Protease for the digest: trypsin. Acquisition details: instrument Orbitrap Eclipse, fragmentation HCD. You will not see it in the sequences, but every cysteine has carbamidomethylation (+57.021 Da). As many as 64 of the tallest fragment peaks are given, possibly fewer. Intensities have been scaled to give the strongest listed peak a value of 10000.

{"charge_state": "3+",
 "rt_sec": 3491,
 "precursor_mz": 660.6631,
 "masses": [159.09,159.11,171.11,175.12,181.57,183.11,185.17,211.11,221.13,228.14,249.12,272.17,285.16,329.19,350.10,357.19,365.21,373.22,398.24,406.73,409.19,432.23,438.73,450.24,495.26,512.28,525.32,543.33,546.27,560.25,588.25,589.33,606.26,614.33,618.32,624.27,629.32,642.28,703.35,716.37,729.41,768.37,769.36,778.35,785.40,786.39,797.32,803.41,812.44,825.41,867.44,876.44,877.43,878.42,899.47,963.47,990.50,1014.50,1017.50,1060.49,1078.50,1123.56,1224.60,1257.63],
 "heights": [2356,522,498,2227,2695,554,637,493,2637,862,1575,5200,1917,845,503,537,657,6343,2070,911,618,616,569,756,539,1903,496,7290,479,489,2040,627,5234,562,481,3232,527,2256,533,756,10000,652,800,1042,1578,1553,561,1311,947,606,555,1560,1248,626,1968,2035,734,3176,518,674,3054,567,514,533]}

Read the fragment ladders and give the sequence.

A precursor at m/z 660.6631 with charge 3+ means a neutral mass of 1978.967 Da.

The y series goes from the C-terminus, and its starting value is water plus a proton (19.018):
y1 175.12: +156.10 = R
y2 272.17: +97.05 = P
y3 373.22: +101.05 = T
y ion 543.33: +170.11 = tentatively A + V, or G + L/I, order unknown
y ion 729.41: +186.08 = W
y ion 876.44: +147.03 = M(+15.99)
y ion 963.47: +87.03 = S
y ion 1078.50: +115.03 = D
How far from the last y ion to MH+? 901.47 = a stretch that the mass alone does not identify

b ladder, read from the N-terminal end, beginning with a proton (1.007):
b2 228.14: +227.13 = tentatively A + R, or L/I + N, or Q + V, order unknown
b ion 398.24: +170.10 = tentatively A + V, or G + L/I, order unknown
b ion 512.28: +114.04 = N
b ion 716.37: +204.09 = tentatively F + G, order unknown
b ion 803.41: +87.04 = S
b ion 1017.50: +214.09 = tentatively D + V, order unknown

Between the cleavages of b 803.41 and y 1078.50, by the precursor mass: 99.07 = V

Putting the steps together: <227.13><170.10>N<204.09>SVDSM(+15.99)W<170.11>TPR. This is not a full sequence.

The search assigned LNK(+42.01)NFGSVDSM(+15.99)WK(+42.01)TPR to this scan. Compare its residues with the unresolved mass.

227.13: LN, 227.127 by calculation
170.10: K(+42.01), 170.106 by calculation
204.09: FG, 204.090 by calculation
170.11: K(+42.01), 170.106 by calculation
Peptide mass: 1978.957 Da (calculated).

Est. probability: 0.90
Fragment matches:
ion	m/z
immonium W	159.09
y1	175.12
b2-NH3	211.11
b2	228.14
y2	272.17
internal NK(+42.01)	285.16
internal DSM(+15.99)	350.10
internal WK(+42.01)	357.19
y5^2	365.21
y3	373.22
b3	398.24
y6-CH4SO^2	406.73
internal K(+42.01)NF	432.23
y6^2	438.73
b4-NH3	495.26
b4	512.28
y4-H2O	525.32
y4	543.33
internal NK(+42.01)NF	546.27
b6	716.37
y5	729.41
b7-H2O	785.40
b7-NH3	786.39
b7	803.41
y6-CH4SO	812.44
y6	876.44
y7-CH4SO	899.47
y7	963.47
y8-CH4SO	1014.50
b9	1017.50
y8-H2O	1060.49
y8	1078.50
y11-CH4SO	1257.63